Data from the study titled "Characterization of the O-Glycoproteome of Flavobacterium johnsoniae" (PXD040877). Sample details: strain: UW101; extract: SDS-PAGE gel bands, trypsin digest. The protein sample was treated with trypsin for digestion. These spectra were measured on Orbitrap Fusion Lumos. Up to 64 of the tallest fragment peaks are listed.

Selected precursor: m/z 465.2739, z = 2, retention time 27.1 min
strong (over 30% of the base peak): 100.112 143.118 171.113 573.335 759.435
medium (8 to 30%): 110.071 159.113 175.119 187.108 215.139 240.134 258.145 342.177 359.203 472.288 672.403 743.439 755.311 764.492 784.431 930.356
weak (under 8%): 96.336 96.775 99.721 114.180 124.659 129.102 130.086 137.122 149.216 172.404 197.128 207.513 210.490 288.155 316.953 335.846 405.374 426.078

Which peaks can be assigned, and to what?
143.118  a2
159.113  internal VS-28
171.113  b2
175.119  y1
187.108  internal VS
197.128  internal TL-18
215.139  internal TL
240.134  b3-18
258.145  b3
288.155  internal SVT
342.177  y3-17
359.203  y3
472.288  y4
573.335  y5
672.403  y6
759.435  y7

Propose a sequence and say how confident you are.
AVSVTLPSR (confidence 99%)